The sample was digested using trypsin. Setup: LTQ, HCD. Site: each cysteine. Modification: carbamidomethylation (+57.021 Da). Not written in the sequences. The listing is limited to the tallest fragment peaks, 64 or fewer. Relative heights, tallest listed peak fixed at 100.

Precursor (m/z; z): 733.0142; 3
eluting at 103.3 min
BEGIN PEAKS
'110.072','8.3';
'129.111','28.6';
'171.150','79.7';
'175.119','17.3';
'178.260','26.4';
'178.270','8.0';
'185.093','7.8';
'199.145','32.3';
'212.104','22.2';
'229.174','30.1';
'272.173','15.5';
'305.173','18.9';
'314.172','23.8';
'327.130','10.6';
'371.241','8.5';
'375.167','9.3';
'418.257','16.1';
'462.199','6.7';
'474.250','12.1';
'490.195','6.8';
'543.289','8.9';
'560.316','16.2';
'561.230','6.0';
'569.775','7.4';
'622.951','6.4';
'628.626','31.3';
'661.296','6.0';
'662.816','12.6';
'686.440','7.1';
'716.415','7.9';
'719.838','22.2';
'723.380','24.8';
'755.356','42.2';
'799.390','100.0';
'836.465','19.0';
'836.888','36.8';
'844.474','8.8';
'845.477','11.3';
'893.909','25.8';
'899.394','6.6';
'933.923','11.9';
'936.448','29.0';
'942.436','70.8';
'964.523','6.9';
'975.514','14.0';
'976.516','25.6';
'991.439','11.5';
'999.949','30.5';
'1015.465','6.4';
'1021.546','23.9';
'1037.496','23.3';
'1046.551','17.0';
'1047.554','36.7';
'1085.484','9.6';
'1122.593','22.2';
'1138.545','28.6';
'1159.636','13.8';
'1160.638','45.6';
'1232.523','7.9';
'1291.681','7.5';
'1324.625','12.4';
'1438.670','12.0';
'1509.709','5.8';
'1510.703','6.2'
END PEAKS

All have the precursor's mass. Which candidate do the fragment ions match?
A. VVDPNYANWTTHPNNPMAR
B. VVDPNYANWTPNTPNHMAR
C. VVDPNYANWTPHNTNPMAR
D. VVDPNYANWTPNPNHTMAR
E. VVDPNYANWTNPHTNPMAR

VVDPNYANWTTHPNNPMAR, listed as A.

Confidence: 99%
Labelled peaks: {"175.12": "y1", "474.25": "y4", "799.39": "y7", "936.45": "y8", "1037.50": "y9", "1138.55": "y10", "569.78": "y10++", "1324.63": "y11", "662.82": "y11++", "1438.67": "y12", "719.84": "y12++", "1509.71": "y13", "755.36": "y13++", "836.89": "y14++", "893.91": "y15++", "942.44": "y16++", "628.63": "y16+++", "999.95": "y17++", "199.15": "b2", "314.17": "b3", "933.92": "y16-NH3++", "991.44": "y17-NH3++", "171.15": "a2", "212.10": "int(PN)", "327.13": "int(DPN)", "375.17": "int(PNY)", "490.20": "int(DPNY)", "110.07": "Imm-H", "1510.70": "y13 M+1"}